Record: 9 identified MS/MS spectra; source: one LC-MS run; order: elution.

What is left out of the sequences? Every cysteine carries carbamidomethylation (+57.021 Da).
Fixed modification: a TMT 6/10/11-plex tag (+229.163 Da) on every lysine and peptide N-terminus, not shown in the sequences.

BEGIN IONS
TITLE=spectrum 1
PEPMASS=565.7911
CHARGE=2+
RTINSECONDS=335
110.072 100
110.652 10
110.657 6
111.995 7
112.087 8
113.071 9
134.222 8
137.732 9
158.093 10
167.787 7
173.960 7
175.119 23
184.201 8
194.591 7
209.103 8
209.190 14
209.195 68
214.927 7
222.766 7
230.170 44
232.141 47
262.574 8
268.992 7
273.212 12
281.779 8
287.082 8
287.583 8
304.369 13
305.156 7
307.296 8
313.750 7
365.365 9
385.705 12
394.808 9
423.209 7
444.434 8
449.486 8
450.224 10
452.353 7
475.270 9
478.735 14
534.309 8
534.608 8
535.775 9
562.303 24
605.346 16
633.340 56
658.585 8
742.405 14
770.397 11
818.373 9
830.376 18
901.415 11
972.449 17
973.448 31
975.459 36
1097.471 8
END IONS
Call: ASSSAHEGR (99%)
Identified fragments: 110.072 -> imm(H) | 112.087 -> imm(R-NH3) | 158.093 -> y1-NH3 | 175.119 -> y1 | 230.170 -> intact tag | 232.141 -> y2 | 273.212 -> a1 | 385.705 -> b6^2+ | 450.224 -> b7^2+ | 475.270 -> b3 | 478.735 -> b8^2+ | 534.309 -> a4 | 562.303 -> b4 | 605.346 -> a5 | 633.340 -> b5 | 742.405 -> a6 | 770.397 -> b6 | 830.376 -> y8

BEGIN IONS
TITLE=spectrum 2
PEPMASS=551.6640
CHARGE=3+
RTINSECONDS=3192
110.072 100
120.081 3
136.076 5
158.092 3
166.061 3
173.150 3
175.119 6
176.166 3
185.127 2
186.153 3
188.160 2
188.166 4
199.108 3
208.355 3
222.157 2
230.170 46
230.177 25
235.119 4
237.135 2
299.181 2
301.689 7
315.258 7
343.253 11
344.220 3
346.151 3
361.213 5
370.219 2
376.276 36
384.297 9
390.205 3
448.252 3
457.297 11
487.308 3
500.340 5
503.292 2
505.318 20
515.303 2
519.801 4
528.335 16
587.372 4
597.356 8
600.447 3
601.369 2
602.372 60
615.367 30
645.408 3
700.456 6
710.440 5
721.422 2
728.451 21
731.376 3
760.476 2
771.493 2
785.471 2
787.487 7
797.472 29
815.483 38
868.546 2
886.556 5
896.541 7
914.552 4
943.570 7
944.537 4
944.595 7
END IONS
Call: LNASLSVHPEK (99%)
Identified fragments: 110.072 -> imm(H) | 230.170 -> intact tag | 235.119 -> internal HP | 237.135 -> internal VH | 301.689 -> y3^2+ | 315.258 -> a1 | 343.253 -> b1 | 361.213 -> y4-H2O^2+ | 370.219 -> y4^2+ | 376.276 -> y1 | 457.297 -> b2 | 487.308 -> y2-H2O | 500.340 -> a3 | 505.318 -> y2 | 528.335 -> b3 | 587.372 -> a4 | 597.356 -> b4-H2O | 602.372 -> y3 | 615.367 -> b4 | 700.456 -> a5 | 710.440 -> b5-H2O | 721.422 -> y4-H2O | 728.451 -> b5 | 787.487 -> a6 | 797.472 -> b6-H2O | 815.483 -> b6 | 886.556 -> a7 | 896.541 -> b7-H2O | 914.552 -> b7

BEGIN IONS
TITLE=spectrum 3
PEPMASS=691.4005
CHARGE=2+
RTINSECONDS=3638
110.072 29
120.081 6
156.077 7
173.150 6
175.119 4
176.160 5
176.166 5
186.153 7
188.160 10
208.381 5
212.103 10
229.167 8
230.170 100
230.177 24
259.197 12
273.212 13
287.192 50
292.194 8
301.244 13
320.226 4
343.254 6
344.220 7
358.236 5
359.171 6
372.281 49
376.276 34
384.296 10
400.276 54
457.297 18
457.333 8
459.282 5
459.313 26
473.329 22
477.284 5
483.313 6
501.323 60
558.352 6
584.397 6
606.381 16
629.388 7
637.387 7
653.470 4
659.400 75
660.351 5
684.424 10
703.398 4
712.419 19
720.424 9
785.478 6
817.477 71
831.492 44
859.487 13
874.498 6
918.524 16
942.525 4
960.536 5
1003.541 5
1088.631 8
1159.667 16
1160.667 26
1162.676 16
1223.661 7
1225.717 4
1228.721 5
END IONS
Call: GITPNFM(+15.99)K (99%)
Identified fragments: 120.081 -> imm(F) | 230.170 -> intact tag | 259.197 -> a1 | 287.192 -> b1 | 359.171 -> internal PNF | 372.281 -> a2 | 376.276 -> y1 | 400.276 -> b2 | 459.313 -> y2-CH4SO | 473.329 -> a3 | 483.313 -> b3-H2O | 501.323 -> b3 | 606.381 -> y3-CH4SO | 659.400 -> precursor-CH4SO^2+ | 684.424 -> a5 | 712.419 -> b5 | 720.424 -> y4-CH4SO | 817.477 -> y5-CH4SO | 831.492 -> a6 | 859.487 -> b6 | 918.524 -> y6-CH4SO | 942.525 -> b7-CH4SO

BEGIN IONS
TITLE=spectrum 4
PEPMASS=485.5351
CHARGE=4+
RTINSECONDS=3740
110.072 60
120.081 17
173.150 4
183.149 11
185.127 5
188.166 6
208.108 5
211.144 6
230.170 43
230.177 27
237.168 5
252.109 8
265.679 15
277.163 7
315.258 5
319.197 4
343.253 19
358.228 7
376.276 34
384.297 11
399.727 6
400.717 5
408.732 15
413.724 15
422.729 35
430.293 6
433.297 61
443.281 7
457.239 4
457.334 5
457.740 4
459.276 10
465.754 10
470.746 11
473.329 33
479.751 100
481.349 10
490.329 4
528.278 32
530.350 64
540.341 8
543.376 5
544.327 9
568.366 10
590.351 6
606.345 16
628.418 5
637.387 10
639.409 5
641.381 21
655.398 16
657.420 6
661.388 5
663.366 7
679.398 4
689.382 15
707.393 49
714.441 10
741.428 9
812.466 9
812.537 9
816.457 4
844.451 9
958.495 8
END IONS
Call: QTFTHNPLLQPGK (99%)
Identified fragments: 110.072 -> imm(H) | 120.081 -> imm(F) | 183.149 -> internal PL-CO | 211.144 -> internal PL | 230.170 -> intact tag | 252.109 -> internal HN | 265.679 -> y3^2+ | 358.228 -> b1 | 376.276 -> y1 | 413.724 -> b5-H2O^2+ | 422.729 -> b5^2+ | 433.297 -> y2 | 459.276 -> b2 | 470.746 -> b6-H2O^2+ | 479.751 -> b6^2+ | 528.278 -> b7^2+ | 530.350 -> y3 | 606.345 -> b3 | 641.381 -> y4-NH3 | 679.398 -> a4 | 689.382 -> b4-H2O | 707.393 -> b4 | 816.457 -> a5 | 844.451 -> b5 | 958.495 -> b6

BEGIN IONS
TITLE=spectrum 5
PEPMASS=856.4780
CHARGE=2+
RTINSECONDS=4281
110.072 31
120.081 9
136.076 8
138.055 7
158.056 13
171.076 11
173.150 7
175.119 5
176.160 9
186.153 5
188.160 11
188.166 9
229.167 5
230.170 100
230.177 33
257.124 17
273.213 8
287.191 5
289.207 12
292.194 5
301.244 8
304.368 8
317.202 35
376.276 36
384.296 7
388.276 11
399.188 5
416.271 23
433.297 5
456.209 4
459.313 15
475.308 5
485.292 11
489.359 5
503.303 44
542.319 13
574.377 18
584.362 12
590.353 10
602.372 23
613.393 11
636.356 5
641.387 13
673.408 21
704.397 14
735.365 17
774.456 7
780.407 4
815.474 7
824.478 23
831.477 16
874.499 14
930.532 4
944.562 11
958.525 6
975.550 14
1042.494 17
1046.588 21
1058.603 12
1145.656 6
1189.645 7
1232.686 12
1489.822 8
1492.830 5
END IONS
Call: SVSVATGLNMM(+15.99)K (90%) or SVSVATGLNM(+15.99)MK (10%)
The peaks do not settle the modification site.
Identified fragments, assuming the first: 230.170 -> intact tag | 289.207 -> a1 | 317.202 -> b1 | 376.276 -> y1 | 388.276 -> a2 | 416.271 -> b2 | 459.313 -> y2-CH4SO | 475.308 -> a3 | 485.292 -> b3-H2O | 503.303 -> b3 | 574.377 -> a4 | 584.362 -> b4-H2O | 590.353 -> y3-CH4SO | 602.372 -> b4 | 673.408 -> b5 | 704.397 -> y4-CH4SO | 774.456 -> b6 | 824.478 -> precursor-CH4SO^2+ | 831.477 -> b7 | 874.499 -> y6-CH4SO | 944.562 -> b8 | 975.550 -> y7-CH4SO | 1046.588 -> y8-CH4SO | 1058.603 -> b9 | 1145.656 -> y9-CH4SO | 1189.645 -> b10 | 1232.686 -> y10-CH4SO

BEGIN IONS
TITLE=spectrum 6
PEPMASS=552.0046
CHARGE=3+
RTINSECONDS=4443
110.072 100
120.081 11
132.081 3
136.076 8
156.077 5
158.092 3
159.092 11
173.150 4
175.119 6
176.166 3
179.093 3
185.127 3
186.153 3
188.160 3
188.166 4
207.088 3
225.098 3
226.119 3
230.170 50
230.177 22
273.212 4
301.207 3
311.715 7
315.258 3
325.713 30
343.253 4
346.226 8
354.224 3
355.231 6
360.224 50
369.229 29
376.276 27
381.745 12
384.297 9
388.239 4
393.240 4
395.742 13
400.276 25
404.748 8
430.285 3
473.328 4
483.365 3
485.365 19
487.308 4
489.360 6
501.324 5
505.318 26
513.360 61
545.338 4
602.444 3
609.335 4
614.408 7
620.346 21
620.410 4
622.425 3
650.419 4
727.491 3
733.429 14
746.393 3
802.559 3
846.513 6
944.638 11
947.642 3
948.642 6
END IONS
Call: LGIHSALLDEK (99%)
Identified fragments: 110.072 -> imm(H) | 185.127 -> internal AL | 207.088 -> internal HS-H2O | 225.098 -> internal HS | 230.170 -> intact tag | 315.258 -> a1 | 325.713 -> b4^2+ | 343.253 -> b1 | 360.224 -> b5-H2O^2+ | 369.229 -> b5^2+ | 376.276 -> y1 | 395.742 -> b6-H2O^2+ | 400.276 -> b2 | 404.748 -> b6^2+ | 485.365 -> a3 | 487.308 -> y2-H2O | 505.318 -> y2 | 513.360 -> b3 | 620.346 -> y3 | 622.425 -> a4 | 650.419 -> b4 | 733.429 -> y4 | 846.513 -> y5

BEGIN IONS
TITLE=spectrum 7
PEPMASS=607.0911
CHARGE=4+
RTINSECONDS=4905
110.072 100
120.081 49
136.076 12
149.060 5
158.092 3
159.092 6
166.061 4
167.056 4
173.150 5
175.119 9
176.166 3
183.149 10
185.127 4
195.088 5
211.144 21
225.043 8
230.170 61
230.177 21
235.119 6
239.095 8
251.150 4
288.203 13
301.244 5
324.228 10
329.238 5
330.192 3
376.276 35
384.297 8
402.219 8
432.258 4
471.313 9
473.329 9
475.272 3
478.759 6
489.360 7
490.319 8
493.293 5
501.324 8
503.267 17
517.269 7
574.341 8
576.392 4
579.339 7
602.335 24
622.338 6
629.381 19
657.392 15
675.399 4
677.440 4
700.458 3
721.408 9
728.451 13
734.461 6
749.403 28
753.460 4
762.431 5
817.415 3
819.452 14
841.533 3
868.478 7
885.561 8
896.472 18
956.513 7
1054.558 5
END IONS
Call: GDTVFFHPLLIHGSGQNK (99%)
Identified fragments: 110.072 -> imm(H) | 120.081 -> imm(F) | 183.149 -> internal PL-CO | 195.088 -> internal HG | 211.144 -> internal PL | 230.170 -> intact tag | 235.119 -> internal HP | 251.150 -> internal IH | 324.228 -> internal PLL | 376.276 -> y1 | 402.219 -> b2 | 475.272 -> a3 | 478.759 -> y7^2+ | 490.319 -> y2 | 503.267 -> b3 | 517.269 -> b7^2+ | 574.341 -> a4 | 602.335 -> b4 | 622.338 -> b9^2+ | 657.392 -> y4-H2O | 675.399 -> y4 | 721.408 -> a5 | 749.403 -> b5 | 762.431 -> y5 | 819.452 -> y6 | 868.478 -> a6 | 896.472 -> b6 | 956.513 -> y7

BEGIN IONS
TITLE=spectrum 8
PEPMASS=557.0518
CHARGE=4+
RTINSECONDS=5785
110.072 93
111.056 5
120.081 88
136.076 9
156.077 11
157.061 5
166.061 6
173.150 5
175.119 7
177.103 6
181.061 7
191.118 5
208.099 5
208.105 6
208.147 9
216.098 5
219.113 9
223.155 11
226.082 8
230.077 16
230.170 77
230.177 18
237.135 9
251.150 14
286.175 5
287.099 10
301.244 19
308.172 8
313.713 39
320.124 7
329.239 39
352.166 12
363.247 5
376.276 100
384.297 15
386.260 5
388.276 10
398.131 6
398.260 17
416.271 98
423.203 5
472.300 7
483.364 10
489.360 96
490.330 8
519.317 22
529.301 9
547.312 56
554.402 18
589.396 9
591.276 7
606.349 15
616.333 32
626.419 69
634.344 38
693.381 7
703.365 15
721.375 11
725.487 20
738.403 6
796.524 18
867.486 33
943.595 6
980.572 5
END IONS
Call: VSMSSQNDGFFAVHLK (99%)
Identified fragments: 110.072 -> imm(H) | 120.081 -> imm(F) | 191.118 -> internal FA-CO | 216.098 -> internal SQ | 219.113 -> internal FA | 223.155 -> internal HL-CO | 230.077 -> internal ND | 230.170 -> intact tag | 237.135 -> internal VH | 251.150 -> internal HL | 287.099 -> internal NDG | 301.244 -> a1 | 308.172 -> internal AVH | 313.713 -> y3^2+ | 320.124 -> internal DGF | 329.239 -> b1 | 352.166 -> internal GFF | 363.247 -> y4^2+ | 376.276 -> y1 | 388.276 -> a2 | 398.260 -> b2-H2O | 416.271 -> b2 | 423.203 -> internal GFFA | 472.300 -> y6^2+ | 489.360 -> y2 | 519.317 -> a3 | 529.301 -> b3-H2O | 547.312 -> b3 | 606.349 -> a4 | 616.333 -> b4-H2O | 626.419 -> y3 | 634.344 -> b4 | 693.381 -> a5 | 703.365 -> b5-H2O | 721.375 -> b5 | 725.487 -> y4 | 796.524 -> y5 | 943.595 -> y6

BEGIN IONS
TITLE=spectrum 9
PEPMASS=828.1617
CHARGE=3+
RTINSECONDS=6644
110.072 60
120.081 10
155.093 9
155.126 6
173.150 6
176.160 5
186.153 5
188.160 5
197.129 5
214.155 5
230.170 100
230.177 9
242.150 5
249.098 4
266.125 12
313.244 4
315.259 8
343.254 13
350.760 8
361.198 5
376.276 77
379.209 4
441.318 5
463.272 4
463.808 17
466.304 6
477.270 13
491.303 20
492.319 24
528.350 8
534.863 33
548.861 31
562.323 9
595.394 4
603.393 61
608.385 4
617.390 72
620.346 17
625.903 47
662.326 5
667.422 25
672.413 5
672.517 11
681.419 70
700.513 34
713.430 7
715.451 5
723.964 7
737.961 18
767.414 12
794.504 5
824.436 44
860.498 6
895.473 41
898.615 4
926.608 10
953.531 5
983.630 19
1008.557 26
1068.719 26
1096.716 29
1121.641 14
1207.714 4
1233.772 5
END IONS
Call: LKPEGLHQLLAGFEDK (99%)
Identified fragments: 110.072 -> imm(H) | 120.081 -> imm(F) | 214.155 -> internal QL-CO | 230.170 -> intact tag | 242.150 -> internal QL | 266.125 -> internal HQ | 315.259 -> a1 | 343.254 -> b1 | 350.760 -> b2^2+ | 376.276 -> y1 | 379.209 -> internal LHQ | 463.808 -> b4^2+ | 491.303 -> y2 | 492.319 -> b5^2+ | 548.861 -> b6^2+ | 608.385 -> b7-H2O^2+ | 617.390 -> b7^2+ | 620.346 -> y3 | 662.326 -> internal PEGLHQ | 672.413 -> b8-H2O^2+ | 672.517 -> a2 | 681.419 -> b8^2+ | 700.513 -> b2 | 737.961 -> b9^2+ | 767.414 -> y4 | 794.504 -> b10^2+ | 824.436 -> y5 | 895.473 -> y6 | 898.615 -> a4 | 926.608 -> b4 | 983.630 -> b5 | 1008.557 -> y7 | 1068.719 -> a6 | 1096.716 -> b6 | 1121.641 -> y8 | 1233.772 -> b7

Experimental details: The sample originates from Homo sapiens. Sample details: run type: fraction series; material: cells; fraction: 7. The proteins had been digested by trypsin. Mass spectrometer: Q Exactive HF. Fragmentation method: HCD.